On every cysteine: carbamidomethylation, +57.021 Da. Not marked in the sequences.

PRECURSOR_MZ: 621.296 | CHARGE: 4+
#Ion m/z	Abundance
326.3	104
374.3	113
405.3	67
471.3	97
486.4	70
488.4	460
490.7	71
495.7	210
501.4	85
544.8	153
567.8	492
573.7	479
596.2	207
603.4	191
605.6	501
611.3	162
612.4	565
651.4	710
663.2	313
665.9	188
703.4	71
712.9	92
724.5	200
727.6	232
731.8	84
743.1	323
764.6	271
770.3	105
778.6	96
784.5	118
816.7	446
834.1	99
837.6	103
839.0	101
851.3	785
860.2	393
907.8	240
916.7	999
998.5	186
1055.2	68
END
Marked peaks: 374.3 y3 | 488.4 y4 | 651.4 y5 | 326.3 y5^2+ | 764.6 y6 | 784.5 y19^3+ | 663.2 b11^2+ | 743.1 b12^2+ | 495.7 b12^3+ | 816.7 b13^2+ | 544.8 b13^3+ | 860.2 b14^2+ | 573.7 b14^3+ | 916.7 b15^2+ | 665.9 b16^3+ | 1055.2 b17^2+ | 727.6 b18^3+ | 770.3 b19^3+ | 471.3 y4-NH3 | 851.3 y7 or b14-H2O^2+
Best hit: MSDQHNLKEQLCFSLYNAQR
Probability correct: 99%
Other contenders: none
Mods: only the fixed ones
Chemical formula: C105H164N32O34S2
Monoisotopic mass: 2481.1529 Da
Intensity explained: 64%
Backbone bonds with an ion: 10 of 19
Protein's organism: Staphylococcus aureus
Observed mass: 2481.155 Da

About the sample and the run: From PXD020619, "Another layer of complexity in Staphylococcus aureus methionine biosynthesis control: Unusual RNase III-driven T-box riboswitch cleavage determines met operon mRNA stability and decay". Organism(s): Staphylococcus aureus subsp. aureus str. Newman. Conditions of this sample: strain: Newman; material: cells; medium: chemically defined medium without methionine; treatment: methionine addition after methionine deprivation; dose: 10 mM methionine. Peptides were generated by digestion with trypsin. MS2 resolution: low (0.5 m/z tolerance).